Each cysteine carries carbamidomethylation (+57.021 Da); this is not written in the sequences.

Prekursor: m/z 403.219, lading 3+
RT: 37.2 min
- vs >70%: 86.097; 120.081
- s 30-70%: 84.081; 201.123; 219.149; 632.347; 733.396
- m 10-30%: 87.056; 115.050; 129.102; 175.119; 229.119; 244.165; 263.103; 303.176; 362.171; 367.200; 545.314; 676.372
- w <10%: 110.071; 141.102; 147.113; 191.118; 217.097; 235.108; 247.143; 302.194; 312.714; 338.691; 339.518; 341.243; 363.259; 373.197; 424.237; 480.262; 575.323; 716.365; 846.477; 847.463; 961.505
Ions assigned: 175.119 = y1; 303.176 = y2; 545.314 = y3; 632.347 = y4; 733.396 = y5; 367.200 = y5(2+); 846.477 = y6; 961.505 = y7; 247.143 = b2; 362.171 = b3; 716.365 = y5-17; 219.149 = a2; 201.123 = internal-DI-28; 229.119 = internal-DI; 235.108 = internal-FD-28; 263.103 = internal-FD; 86.097 = imm L/I; 120.081 = imm F
ID: VFDITSK(+114.04)QR
ID confidence: 0.99
Could also be: none
Elemental formula: C52H86N16O17
Explained intensity: 71%
Bonds covered: 7 of 8
Protein: Vacuolar protein sorting-associated protein 41 homolog (Vps41, Q5KU39)
Species: Mus musculus
Order not fixed by the main ion series: V1-F2

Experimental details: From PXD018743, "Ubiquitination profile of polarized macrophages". The sample derives from Mus musculus. The sample: material: macrophages; treatment: interleukin-4; extract: K-ε-GG ubiquitin remnant peptide enrichment. Protease for the digest: trypsin. Mass spectrometer Q Exactive, fragmentation HCD.